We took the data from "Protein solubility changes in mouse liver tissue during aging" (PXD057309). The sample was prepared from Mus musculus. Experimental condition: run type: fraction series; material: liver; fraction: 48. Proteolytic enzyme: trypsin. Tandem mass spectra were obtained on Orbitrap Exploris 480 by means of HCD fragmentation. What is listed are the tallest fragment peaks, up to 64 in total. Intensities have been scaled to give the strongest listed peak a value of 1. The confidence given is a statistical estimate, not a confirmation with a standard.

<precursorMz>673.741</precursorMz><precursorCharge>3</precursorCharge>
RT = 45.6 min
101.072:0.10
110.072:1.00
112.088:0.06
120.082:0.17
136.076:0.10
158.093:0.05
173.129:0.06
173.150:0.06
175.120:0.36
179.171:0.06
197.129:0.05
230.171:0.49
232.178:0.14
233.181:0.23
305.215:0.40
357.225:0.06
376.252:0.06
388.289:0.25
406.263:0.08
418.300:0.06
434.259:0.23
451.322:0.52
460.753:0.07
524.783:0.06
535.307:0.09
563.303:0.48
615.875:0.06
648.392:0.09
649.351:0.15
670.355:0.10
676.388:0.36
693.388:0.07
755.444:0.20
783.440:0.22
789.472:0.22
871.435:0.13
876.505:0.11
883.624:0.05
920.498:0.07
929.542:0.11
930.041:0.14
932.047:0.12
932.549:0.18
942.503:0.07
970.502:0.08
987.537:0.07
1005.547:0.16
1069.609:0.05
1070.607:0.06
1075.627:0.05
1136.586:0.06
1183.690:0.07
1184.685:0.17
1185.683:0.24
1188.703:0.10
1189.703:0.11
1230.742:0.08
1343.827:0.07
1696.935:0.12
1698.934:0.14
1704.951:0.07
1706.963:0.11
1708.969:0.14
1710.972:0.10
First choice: (tmtpro)-EEILSEMK(tmtpro)K(tmtpro) - 99%
Mods: a TMTpro tag on the N-terminus, a TMTpro tag on K8 and a TMTpro tag on K9
Formula: C71[13C]21H158N14[15N]6O26S
Calculated mass: 2018.1903 Da
Intensity explained: 32%
Bond coverage: 8 of 8
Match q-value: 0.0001
Source protein: APOBEC1 complementation factor (A1cf, Q5YD48)
Residues: 150-158
Observed mass: 2018.201 Da
Residues whose order the peaks leave open: none
Annotated peaks: y1+ = 451.32 | y2+ = 883.62 | y5+ = 1230.74 | y5++ = 615.88 | y6+ = 1343.83 | b1+ = 434.26 | b2+ = 563.30 | b3+ = 676.39 | b4+ = 789.47 | b5+ = 876.51 | b6+ = 1005.55 | b7+ = 1136.59 | b6-H2O+ = 987.54 | a1+ = 406.26 | a2+ = 535.31 | a3+ = 648.39 | cleaved tag = 305.22